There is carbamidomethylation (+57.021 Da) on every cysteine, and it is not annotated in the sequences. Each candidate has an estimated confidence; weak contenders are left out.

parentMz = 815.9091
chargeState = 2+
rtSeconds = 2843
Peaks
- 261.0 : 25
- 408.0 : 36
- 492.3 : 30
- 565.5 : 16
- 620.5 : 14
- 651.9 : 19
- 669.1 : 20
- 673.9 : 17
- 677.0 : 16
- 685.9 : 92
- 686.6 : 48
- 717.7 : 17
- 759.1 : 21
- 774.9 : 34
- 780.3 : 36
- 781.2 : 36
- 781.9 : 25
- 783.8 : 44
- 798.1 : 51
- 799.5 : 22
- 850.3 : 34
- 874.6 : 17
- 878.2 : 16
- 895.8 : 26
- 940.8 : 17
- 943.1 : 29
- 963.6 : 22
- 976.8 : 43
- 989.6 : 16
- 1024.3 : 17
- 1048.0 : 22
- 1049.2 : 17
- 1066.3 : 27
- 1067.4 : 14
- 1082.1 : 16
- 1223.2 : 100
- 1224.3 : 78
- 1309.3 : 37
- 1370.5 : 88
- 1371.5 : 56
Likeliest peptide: IM(+15.99)FPM(+31.99)IATLNEFR, probable, 90%
PTMs: oxidation on M2 and dioxidation on M5; Chemical formula: C73H115N17O21S2; Calculated monoisotopic mass: 1629.7895 Da; Precursor mass error: +8.7 ppm; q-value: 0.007; Protein's organism: Trichococcus patagoniensis; Residues whose order the peaks leave open: P4-M5, A7-L9, N10-E11, F12-R13
Annotated peaks: 261.0 b2, 408.0 b3, 685.9 y11++, 759.1 y12++, 850.3 y7, 963.6 y8, 1066.3 b9, 1067.4 b9 iso1, 1223.2 y10, 1224.3 y10 iso1, 1309.3 b11, 1370.5 y11, 1371.5 y11 iso1

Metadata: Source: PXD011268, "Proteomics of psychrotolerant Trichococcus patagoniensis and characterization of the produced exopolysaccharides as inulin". The origin of the sample is Trichococcus patagoniensis. Sample details: strain: DSM 18806T; material: cells; treatment: growth at 0 °C; extract: French press lysate, in-gel tryptic digest; fraction: gel slice b. The proteins were cleaved with trypsin. Instrument and fragmentation method: LTQ Orbitrap, CID. MS2 resolution: low (0.5 m/z tolerance).